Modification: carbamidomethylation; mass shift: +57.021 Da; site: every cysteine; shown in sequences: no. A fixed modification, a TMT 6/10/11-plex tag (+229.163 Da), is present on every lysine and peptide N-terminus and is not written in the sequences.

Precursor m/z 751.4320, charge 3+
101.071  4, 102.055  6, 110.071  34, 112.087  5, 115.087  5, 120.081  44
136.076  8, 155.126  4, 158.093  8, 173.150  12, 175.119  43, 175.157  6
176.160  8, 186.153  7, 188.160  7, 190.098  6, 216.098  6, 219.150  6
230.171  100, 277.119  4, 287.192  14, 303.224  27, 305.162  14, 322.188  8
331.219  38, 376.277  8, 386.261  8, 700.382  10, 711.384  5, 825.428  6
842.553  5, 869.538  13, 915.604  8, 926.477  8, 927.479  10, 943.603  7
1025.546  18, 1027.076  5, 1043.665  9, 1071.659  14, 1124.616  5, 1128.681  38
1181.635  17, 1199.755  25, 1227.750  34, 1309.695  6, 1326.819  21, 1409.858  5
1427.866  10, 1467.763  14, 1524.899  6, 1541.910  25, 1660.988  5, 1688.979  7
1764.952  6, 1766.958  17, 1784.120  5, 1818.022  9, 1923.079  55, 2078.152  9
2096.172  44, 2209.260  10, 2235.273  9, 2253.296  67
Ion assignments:
230.171 → tag ion
120.081 → F immonium
175.119 → y1
1128.681 → b7
331.219 → b1
1227.750 → b8
303.224 → a1
1541.910 → b11
1199.755 → a8
1326.819 → b9
1025.546 → y8
1181.635 → y10
1467.763 → y13
1071.659 → b6
305.162 → y2-NH3
1427.866 → b10
1818.022 → b13
1043.665 → a6
322.188 → y2
915.604 → a5
158.093 → y1-NH3
926.477 → y7
1688.979 → b12
943.603 → b5
216.098 → TN internal
1309.695 → y11
102.055 → E immonium
825.428 → y6
1409.858 → b10-H2O
112.087 → R-NH3 immonium
711.384 → y5
1124.616 → y9
1660.988 → a12
842.553 → b4
101.071 → Q immonium
277.119 → FE internal
Candidate: TPKGTQGVVTNFEIFR
Match confidence: 99%
Modifications: only the fixed ones
Elemental formula: C97[13C]8H168N24[15N]2O28
Theoretical neutral mass: 2251.2730 Da
Precursor error: +0.5 ppm
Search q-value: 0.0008
Species: Homo sapiens
Residues the ladder does not order: P2-K3

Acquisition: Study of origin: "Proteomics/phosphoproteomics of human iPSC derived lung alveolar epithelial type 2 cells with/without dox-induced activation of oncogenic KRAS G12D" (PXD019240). Sample source (organism): Homo sapiens. Recorded for this sample: strain: iPSC line with NKX2-1 GFP and SFTPC tdTomato reporters; material: iPSC-derived alveolar epithelial type 2 cells; genotype: doxycycline-inducible KRAS G12D in AAVS1; extract: whole proteome; tmt mix: doxycycline vs vehicle. Proteolysis: trypsin. The measurements were made on Q Exactive HF-X. Processing: isotope clusters collapsed and converted to charge 1; other peaks left as measured.